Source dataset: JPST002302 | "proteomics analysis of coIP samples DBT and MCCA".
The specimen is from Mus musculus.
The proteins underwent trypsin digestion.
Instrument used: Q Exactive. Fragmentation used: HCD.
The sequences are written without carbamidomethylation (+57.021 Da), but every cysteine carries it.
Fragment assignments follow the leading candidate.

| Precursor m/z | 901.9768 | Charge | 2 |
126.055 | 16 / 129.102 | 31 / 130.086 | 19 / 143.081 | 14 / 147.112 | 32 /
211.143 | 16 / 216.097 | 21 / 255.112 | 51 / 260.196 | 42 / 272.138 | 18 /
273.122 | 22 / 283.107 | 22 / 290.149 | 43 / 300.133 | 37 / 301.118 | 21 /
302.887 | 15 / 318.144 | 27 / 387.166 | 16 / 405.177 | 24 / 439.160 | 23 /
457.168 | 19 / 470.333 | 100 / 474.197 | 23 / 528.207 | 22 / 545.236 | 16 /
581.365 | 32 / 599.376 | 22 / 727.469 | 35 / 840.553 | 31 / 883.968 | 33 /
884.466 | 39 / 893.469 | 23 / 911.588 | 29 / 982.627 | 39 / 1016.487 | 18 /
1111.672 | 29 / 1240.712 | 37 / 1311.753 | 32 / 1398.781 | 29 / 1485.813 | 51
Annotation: {"y1+ +K": 147.112, "y2+ +I": 260.196, "y4+ +PI": 470.333, "y5+ +E": 599.376, "y6+ +K": 727.469, "y7+ +L": 840.553, "y8+ +A": 911.588, "y9+ +A": 982.627, "y10+ +E": 1111.672, "y11+ +E": 1240.712, "y12+ +A": 1311.753, "y13+ +S": 1398.781, "y14+ +S": 1485.813, "b2+ +[Acetyl]-QF": 318.144, "b3+ +S": 405.177, "y1-H2O+": 129.102, "y1-NH3+": 130.086, "y5-H2O+": 581.365, "b2-H2O+": 300.133, "b2-NH3+": 301.118, "b3-H2O+": 387.166, "b4-H2O+": 474.197, "b5-H2O+": 545.236, "a1+": 143.081, "a2+": 290.149, "prec-NH3++": 893.469, "int PI": 211.143}
Top candidate: [Acetyl]-QFSSAEEAALKEPIIK - low, 55%
Precursor neutral mass: 1801.939 Da